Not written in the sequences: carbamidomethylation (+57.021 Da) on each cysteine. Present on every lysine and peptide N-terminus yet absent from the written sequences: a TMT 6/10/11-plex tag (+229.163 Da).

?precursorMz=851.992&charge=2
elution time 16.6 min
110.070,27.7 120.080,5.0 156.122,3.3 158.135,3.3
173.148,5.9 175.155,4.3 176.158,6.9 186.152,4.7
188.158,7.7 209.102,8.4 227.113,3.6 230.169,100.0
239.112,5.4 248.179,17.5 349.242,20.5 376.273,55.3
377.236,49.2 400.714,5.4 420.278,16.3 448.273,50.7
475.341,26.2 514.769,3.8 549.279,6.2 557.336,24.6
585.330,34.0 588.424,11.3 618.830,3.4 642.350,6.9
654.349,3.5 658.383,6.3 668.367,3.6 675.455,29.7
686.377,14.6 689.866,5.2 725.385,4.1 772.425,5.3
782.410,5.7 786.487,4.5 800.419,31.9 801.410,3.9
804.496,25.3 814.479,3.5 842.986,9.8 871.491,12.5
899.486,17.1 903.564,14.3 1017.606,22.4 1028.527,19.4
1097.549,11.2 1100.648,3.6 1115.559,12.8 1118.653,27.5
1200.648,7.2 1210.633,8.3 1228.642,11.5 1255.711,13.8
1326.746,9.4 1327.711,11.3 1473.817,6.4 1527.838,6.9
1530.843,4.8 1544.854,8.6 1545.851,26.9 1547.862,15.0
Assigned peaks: 376.273: y1 +K, 475.341: y2 +V, 588.424: y3 +L, 675.455: y4 +S, 804.496: y5 +E, 903.564: y6 +V, 1017.606: y7 +N, 1118.653: y8 +T, 1255.711: y9 +H, 1326.746: y10 +A, 377.236: b1 +F, 448.273: b2 +A, 585.330: b3 +H, 686.377: b4 +T, 800.419: b5 +N, 400.714: b5^2, 899.486: b6 +V, 1028.527: b7 +E, 514.769: b7^2, 1115.559: b8 +S, 1228.642: b9 +L, 1327.711: b10 +V, 786.487: y5-H2O, 1100.648: y8-H2O, 668.367: b4-H2O, 782.410: b5-H2O, 1097.549: b8-H2O, 549.279: b8-H2O^2, 1210.633: b9-H2O, 349.242: a1, 420.278: a2, 557.336: a3, 658.383: a4, 772.425: a5, 871.491: a6, 1200.648: a9, 842.986: p-H2O^2, 209.102: internal AH, 239.112: internal HT, 110.070: imm H, 120.080: imm F, 230.169: intact tag
Ranking:
1. FAHTNVESLVK (0.99)
Modified residues: only the fixed ones | Matched intensity: 83% | Cleavages seen: 10 of 10 | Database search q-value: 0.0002 | Precursor neutral mass: 1701.969 Da | Residues whose order the peaks leave open: none

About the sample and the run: Proteins were proteolysed with trypsin. Fragmentation mode: HCD.